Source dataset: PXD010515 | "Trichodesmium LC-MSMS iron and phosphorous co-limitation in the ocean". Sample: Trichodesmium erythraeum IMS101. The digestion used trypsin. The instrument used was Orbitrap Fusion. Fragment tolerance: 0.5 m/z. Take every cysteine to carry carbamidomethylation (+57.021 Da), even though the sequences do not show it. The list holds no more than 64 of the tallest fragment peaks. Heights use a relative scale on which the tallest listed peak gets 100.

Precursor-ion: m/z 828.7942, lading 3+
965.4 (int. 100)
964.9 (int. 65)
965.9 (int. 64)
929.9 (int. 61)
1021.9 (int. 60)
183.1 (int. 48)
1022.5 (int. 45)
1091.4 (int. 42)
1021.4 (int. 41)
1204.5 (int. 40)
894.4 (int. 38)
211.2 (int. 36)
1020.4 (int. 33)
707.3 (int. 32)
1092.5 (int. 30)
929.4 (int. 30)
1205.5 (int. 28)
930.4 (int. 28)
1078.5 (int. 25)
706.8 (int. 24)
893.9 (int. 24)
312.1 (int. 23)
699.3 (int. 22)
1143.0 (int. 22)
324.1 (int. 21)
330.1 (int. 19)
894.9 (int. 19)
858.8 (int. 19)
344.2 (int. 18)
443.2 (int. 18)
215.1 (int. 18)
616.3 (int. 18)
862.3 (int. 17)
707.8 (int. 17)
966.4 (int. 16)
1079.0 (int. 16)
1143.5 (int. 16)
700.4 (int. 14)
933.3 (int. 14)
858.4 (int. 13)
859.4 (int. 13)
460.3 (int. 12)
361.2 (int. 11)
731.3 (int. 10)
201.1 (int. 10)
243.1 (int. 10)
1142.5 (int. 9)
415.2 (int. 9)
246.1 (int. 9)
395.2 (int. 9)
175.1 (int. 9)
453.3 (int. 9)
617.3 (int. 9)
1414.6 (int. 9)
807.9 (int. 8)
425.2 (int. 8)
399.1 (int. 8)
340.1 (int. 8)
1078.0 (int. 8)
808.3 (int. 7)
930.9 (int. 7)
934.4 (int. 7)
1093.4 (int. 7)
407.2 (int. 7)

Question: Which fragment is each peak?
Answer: 175.1 (y1), 699.3 (y6), 707.3 (y12^2), 807.9 (y14^2), 858.8 (y15^2), 894.4 (y16^2), 929.9 (y17^2), 965.4 (y18^2), 1021.9 (y19^2), 1078.5 (y20^2), 1143.0 (y21^2), 201.1 (b2), 330.1 (b3), 443.2 (b4), 1091.4 (b21^2), 399.1 (y3-NH3), 183.1 (b2-H2O), 312.1 (b3-H2O), 425.2 (b4-H2O), 415.2 (a4)

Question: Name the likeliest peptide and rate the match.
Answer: VTELIAAATSDLVTREDLAVLQR
Probability correct: 99%

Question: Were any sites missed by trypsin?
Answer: 1, on the C-terminal side of R15.

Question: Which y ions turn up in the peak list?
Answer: y1, y6, y12, y14, y15, y16, y17, y18, y19, y20 and y21.